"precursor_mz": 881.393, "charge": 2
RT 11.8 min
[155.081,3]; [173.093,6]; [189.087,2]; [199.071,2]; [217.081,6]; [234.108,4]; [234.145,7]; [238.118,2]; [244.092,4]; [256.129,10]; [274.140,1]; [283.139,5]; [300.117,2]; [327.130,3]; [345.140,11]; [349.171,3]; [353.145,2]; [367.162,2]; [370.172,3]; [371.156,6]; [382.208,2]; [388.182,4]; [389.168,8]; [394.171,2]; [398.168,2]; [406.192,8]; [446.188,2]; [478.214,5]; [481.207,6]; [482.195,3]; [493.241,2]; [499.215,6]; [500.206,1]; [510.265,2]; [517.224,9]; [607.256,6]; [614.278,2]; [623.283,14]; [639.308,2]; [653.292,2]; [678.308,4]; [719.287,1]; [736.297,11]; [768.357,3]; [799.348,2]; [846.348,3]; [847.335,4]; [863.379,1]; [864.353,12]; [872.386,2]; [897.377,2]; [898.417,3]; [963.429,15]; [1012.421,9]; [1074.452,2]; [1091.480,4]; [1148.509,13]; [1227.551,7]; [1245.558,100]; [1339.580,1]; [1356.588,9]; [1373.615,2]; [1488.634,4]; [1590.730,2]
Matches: no peptide assigned

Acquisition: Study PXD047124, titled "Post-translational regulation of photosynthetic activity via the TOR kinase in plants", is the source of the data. Derived from Nicotiana benthamiana. Sample details: material: leaf; treatment: biotin labelling; extract: streptavidin enrichment of biotinylated proteins. Protease: trypsin. The instrument was Q Exactive, and the fragmentation method was HCD.